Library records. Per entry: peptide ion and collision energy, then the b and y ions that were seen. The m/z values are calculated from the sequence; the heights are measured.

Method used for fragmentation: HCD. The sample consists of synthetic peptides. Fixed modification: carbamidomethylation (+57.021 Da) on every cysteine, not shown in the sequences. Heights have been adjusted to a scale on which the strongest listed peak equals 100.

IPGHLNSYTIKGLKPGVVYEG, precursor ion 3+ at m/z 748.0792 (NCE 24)
205.082 19 y2
211.144 23 b2
368.145 43 y3
405.224 15 b4
612.840 14 b11++
632.352 16 b6
641.351 26 b12++
697.893 36 b13++
720.356 46 y7
761.941 42 b14++
762.427 16 y14++
888.512 41 b17++
919.507 20 y17++
938.046 100 b18++
983.495 34 b9
1016.547 44 y19++
1018.557 61 y10
1019.578 94 b19++
1065.073 29 y20++
1096.579 38 b10

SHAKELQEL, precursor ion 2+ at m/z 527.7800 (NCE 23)
225.098 53 b2
261.145 12 y2
296.135 10 b3
333.682 1 b6++
389.203 15 y3
397.711 12 b7++
424.230 3 b4
462.233 100 b8++
484.264 15 y8++
502.287 1 y4
553.273 5 b5
631.330 1 y5
666.357 11 b6
759.425 9 y6
794.416 34 b7
830.462 49 y7
923.458 5 b8

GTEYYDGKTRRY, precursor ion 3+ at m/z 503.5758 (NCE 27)
159.076 12 b2
182.081 1 y1
288.119 4 b3
390.727 28 y6++
448.241 30 y7++
451.182 1 b4
529.773 50 y8++
611.304 84 y9++
675.826 100 y10++
726.349 1 y11++

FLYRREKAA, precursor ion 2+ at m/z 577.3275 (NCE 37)
161.092 41 y2
261.160 53 b2
289.187 13 y3
368.716 29 b5++
433.238 45 b6++
447.251 22 y7++
497.285 100 b7++
503.793 29 y8++
532.804 25 b8++
574.331 31 y5
865.468 58 b6

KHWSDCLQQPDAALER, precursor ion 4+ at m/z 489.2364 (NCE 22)
175.119 5 y1
209.126 8 y3++
244.645 5 y4++
266.161 2 b2
280.164 4 y5++
304.162 23 y2
352.496 6 b8+++
386.203 46 y7++
395.182 5 b9+++
407.669 5 b6++
417.246 62 y3
452.240 4 b3
464.211 16 b7++
465.875 4 b11+++
488.283 44 y4
528.240 55 b8++
559.320 56 y5
592.269 100 b9++
674.347 18 y6
698.309 26 b11++
733.828 15 b12++
769.346 8 b13++
771.400 34 y7
814.330 2 b6
927.414 8 b7
1055.473 10 b8
1183.531 1 b9

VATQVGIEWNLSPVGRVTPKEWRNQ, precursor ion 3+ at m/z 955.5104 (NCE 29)
147.076 4 y1
171.113 8 b2
272.160 4 b3
400.219 12 b4
479.249 1 y7++
499.287 7 b5
556.309 3 b6
603.300 5 y4
669.393 1 b7
685.868 2 y11++
732.342 1 y5
783.929 9 y13++
798.436 1 b8
827.445 10 y14++
883.987 5 y15++
941.008 12 y16++
957.490 3 y7
1034.048 24 y17++
1058.538 2 y8
1098.558 34 b10
1098.569 34 y18++
1155.111 13 y19++
1157.606 1 y9
1183.622 100 y20++
1211.642 1 b11
1224.655 4 b22++
1233.156 36 y21++
1297.185 7 y22++
1347.709 7 y23++
1383.228 2 y24++

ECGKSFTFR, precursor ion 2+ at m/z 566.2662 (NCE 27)
175.119 17 y1
290.081 24 b2
322.187 8 y2
347.102 4 b3
393.219 6 y6++
421.730 19 y7++
423.235 19 y3
475.197 2 b4
501.745 76 y8++
562.229 4 b5
570.303 31 y4
657.336 100 y5
709.297 1 b6
785.430 12 y6
810.345 1 b7
842.452 68 y7

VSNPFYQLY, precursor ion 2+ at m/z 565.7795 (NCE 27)
182.081 100 y1
295.165 42 y2
301.151 8 b3
398.203 8 b4
545.272 19 b5
708.335 15 b6
830.408 14 y6
836.394 42 b7
949.478 15 b8

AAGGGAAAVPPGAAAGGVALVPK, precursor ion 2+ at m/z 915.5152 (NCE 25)
143.081 1 b2
147.113 1 y1
200.103 1 b3
244.166 5 y2
314.146 3 b5
343.234 1 y3
385.183 10 b6
456.220 13 b7
527.257 29 b8
602.856 13 y14++
626.326 44 b9
723.378 2 b10
1010.599 1 y12
1107.652 2 y13
1204.705 100 y14
1303.773 8 y15
1374.810 3 y16
1445.848 2 y17
1586.865 1 b21

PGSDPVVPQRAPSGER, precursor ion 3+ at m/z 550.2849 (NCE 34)
155.081 17 b2
175.119 11 y1
181.095 2 y3++
242.114 6 b3
357.140 25 b4
499.262 10 y9++
545.268 2 y5
548.797 6 y10++
553.262 2 b6
598.331 4 y11++
616.305 1 y6
646.857 100 y12++
652.330 2 b7
704.371 5 y13++
747.887 10 y14++
776.397 27 y15++

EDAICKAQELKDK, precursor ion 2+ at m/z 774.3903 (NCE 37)
147.113 22 y1
245.077 62 b2
262.140 55 y2
316.114 100 b3
390.235 26 y3
429.198 10 b4
503.319 28 y4
560.295 24 y9++
632.361 8 y5
652.356 8 y11++
760.420 11 y6
788.361 9 b7
831.457 48 y7
916.419 5 b8
959.552 26 y8
1119.583 44 y9
1158.546 5 b10
1232.667 5 y10

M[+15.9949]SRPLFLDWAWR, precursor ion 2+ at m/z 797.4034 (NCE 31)
175.119 24 y1
235.075 2 b2
361.198 2 y2
391.176 13 b3
432.235 2 y3
602.319 4 y9++
618.315 100 y4
723.886 7 y11++
733.342 7 y5
846.426 6 y6
976.492 42 b8
993.494 6 y7
1106.578 3 y8
1203.631 30 y9
1233.609 6 b10
1419.688 4 b11

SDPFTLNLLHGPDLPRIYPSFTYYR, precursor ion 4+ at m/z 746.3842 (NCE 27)
175.119 4 y1
203.066 45 b2
300.119 6 b3
301.650 1 y4++
447.187 5 b4
501.246 2 y3
548.235 4 b5
615.649 2 y15+++
661.336 30 y16+++
683.351 2 y10++
699.030 3 y17+++
716.381 3 b19+++
731.878 4 y11++
736.725 2 y18+++
774.739 23 y19+++
788.420 28 y12++
812.434 30 y20+++
846.116 100 y21+++
894.459 18 y14++
895.139 57 y22+++
922.970 43 y15++
927.490 85 y23+++
933.446 4 y7
991.500 30 y16++
1048.042 7 y17++
1104.584 2 y18++